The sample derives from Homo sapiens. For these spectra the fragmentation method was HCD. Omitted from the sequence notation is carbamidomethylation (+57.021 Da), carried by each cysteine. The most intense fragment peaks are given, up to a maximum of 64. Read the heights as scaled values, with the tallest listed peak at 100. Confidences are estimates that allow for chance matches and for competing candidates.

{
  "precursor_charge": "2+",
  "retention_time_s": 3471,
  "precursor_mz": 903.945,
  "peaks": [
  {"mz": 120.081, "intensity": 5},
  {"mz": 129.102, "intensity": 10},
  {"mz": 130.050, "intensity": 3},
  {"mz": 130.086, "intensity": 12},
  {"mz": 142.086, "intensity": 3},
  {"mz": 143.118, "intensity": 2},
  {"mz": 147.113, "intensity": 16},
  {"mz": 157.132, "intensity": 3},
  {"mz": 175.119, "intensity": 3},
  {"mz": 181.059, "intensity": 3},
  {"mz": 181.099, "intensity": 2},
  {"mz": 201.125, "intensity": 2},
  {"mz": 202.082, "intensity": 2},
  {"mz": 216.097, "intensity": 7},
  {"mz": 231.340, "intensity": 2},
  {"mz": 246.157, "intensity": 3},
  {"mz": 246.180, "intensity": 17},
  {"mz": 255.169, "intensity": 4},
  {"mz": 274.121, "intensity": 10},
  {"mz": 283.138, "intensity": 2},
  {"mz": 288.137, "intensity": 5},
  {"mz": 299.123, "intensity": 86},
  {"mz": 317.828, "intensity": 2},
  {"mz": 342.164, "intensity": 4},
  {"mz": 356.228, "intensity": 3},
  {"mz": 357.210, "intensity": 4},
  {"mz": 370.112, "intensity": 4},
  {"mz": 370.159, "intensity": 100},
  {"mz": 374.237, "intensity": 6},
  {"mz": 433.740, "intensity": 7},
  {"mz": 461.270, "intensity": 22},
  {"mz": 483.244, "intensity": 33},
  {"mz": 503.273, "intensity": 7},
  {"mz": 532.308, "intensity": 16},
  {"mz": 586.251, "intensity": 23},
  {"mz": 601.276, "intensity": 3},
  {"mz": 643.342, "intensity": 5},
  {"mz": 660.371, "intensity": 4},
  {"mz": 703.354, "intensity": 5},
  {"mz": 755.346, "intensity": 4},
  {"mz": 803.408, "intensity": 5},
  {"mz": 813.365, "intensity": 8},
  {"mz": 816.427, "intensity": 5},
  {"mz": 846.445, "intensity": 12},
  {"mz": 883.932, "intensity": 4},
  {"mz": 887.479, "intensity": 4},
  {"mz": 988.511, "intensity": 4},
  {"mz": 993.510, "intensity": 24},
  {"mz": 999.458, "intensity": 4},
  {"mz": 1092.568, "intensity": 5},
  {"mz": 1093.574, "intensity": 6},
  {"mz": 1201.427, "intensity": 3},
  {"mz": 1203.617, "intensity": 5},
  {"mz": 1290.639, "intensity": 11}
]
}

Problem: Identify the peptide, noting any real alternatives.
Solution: [+42.0106]-VEALCQAFWQASQVK
Certainty: confident

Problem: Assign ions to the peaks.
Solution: {"120.081": "imm F", "129.102": "y1-H2O", "130.086": "y1-NH3", "142.086": "b1", "147.113": "y1", "246.180": "y2", "342.164": "b3", "356.228": "y3-H2O", "357.210": "y3-NH3", "374.237": "y3", "461.270": "y4", "532.308": "y5", "643.342": "y6-NH3", "660.371": "y6", "846.445": "y7", "993.510": "y8"}

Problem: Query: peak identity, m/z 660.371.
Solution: m/z 660.371, ion y6, the last 6 residues (QASQVK), charge 1+.

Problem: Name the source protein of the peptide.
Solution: Transketolase-like protein 2 (TKTL2, Q9H0I9), residues 222 to 236.

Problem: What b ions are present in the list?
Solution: b1 and b3.

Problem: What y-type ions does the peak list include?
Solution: y1, y2, y3, y4, y5, y6, y7 and y8.